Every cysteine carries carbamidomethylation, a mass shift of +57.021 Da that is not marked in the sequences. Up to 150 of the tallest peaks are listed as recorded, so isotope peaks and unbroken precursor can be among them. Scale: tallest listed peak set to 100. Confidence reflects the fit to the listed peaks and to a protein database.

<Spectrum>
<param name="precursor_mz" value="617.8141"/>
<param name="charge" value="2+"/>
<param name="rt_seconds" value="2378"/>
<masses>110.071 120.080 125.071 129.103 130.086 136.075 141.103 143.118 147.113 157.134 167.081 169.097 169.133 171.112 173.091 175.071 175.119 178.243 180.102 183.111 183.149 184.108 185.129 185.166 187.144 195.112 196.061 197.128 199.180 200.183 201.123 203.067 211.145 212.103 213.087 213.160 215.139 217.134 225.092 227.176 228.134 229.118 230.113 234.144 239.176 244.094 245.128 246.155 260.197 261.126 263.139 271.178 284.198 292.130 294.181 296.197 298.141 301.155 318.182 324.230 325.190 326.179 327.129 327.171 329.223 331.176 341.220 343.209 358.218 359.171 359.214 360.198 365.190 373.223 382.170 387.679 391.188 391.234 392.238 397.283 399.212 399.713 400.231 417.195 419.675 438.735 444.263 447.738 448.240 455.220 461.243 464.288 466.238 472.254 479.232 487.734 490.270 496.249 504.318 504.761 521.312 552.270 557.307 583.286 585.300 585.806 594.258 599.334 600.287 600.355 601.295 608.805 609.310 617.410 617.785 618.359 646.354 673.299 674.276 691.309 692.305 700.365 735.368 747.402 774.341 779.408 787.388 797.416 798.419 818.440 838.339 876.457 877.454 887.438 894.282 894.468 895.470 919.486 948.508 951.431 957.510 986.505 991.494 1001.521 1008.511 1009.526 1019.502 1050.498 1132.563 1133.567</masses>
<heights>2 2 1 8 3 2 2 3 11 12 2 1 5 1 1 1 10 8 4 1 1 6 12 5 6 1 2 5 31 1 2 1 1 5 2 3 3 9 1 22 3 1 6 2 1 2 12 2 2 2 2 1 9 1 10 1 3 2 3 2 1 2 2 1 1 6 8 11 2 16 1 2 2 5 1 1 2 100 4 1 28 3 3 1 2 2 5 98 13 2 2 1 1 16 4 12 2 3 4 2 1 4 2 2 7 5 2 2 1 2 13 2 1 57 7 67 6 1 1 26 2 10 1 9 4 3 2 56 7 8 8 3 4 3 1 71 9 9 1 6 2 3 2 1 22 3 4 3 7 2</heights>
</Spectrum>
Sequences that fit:
1. AIVIM[Oxidation]PDNMSK, 0.90
Mods: oxidation on M5
Calculated mass: 1233.6097 Da
Precursor error: +3.2 ppm
Intensity explained: 11%
Bonds covered: 9 of 10
Residues the ladder does not order: A1-I2
Identified fragments: 129.10 = y1-H2O, 130.09 = y1-NH3, 147.11 = y1, 157.13 = a2, 185.13 = b2, 234.14 = y2, 284.20 = b3, 365.19 = y3, 387.68 = y7-CH4SO++, 397.28 = b4, 419.68 = y7++, 479.23 = y4, 594.26 = y5, 608.81 = prec-H2O++, 609.31 = prec-H2O++ isotope, 673.30 = y6-H2O, 674.28 = y6-NH3, 691.31 = y6, 774.34 = y7-CH4SO, 838.34 = y7, 951.43 = y8, 986.51 = y9-CH4SO, 1050.50 = y9
Probable co-eluting peptide: LLNPPVEEPAR, charge 2, m/z 617.84; its peaks: 175.12 = y1, 227.18 = b2, 246.16 = y2, 341.22 = b3, 343.21 = y3, 472.25 = y4, 601.30 = y5, 700.37 = y6, 797.42 = y7, 894.47 = y8, 1008.51 = y9

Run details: Species: Moorella thermoacetica ATCC 39073. Sample conditions: strain: ATCC 39073. The peptides result from digestion with trypsin. The mass spectrometer used was Orbitrap Fusion Lumos, with HCD as the fragmentation method.